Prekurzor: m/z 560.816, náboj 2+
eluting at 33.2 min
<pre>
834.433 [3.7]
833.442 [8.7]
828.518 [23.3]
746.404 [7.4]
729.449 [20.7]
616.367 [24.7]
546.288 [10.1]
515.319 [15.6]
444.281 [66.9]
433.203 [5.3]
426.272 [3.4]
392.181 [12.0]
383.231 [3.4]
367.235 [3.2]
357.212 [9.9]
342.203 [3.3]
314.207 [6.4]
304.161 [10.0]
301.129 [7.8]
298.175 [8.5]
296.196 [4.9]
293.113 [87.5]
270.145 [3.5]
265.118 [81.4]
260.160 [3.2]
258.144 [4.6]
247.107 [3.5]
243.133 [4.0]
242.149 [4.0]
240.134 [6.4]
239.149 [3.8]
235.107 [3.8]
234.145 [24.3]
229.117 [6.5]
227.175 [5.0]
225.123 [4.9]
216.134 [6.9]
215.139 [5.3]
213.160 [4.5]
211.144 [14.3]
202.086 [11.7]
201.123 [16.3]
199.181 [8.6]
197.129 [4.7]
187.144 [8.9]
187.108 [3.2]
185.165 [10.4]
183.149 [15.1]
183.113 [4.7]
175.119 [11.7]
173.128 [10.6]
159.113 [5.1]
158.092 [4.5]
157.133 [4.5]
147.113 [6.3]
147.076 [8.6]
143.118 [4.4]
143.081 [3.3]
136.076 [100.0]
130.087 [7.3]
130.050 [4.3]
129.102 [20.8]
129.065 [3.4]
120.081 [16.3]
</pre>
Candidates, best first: {"YEVLTAPISK": "99%"}
PTMs: none | Intensity explained: 76% | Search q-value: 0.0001 | Order not shown by the fragments: Y1-E2, P7-I8
Assigned peaks: y1-H2O at 129.10 | y1-NH3 at 130.09 | Imm-Y at 136.08 | y1 at 147.11 | int(IS-CO) at 173.13 | int(IS-H2O) at 183.11 | int(PI-CO) at 183.15 | int(VL-CO) at 185.17 | int(LT-CO) at 187.14 | int(LT-H2O) at 197.13 | int(IS) at 201.12 | int(PI) at 211.14 | int(VL) at 213.16 | int(LT) at 215.14 | y2-H2O at 216.13 | int(EV) at 229.12 | y2 at 234.15 | a2 at 265.12 | int(TAP) at 270.15 | b2 at 293.11 | int(VLT-H2O) at 296.20 | int(PIS) at 298.18 | int(VLT) at 314.21 | int(EVL) at 342.20 | int(LTAP) at 383.23 | b3 at 392.18 | y4-H2O at 426.27 | y4 at 444.28 | y5 at 515.32 | y6 at 616.37 | y7 at 729.45 | y8 at 828.52

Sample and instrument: The sample is from Mus musculus. Recorded for this sample: material: kidney mitochondrial membranes; genotype: Ndufs4 knockout (-/-); health: Leigh syndrome model; time: age 4-5 weeks. Proteolysis was carried out with trypsin. Spectra were recorded on Q Exactive HF using HCD fragmentation.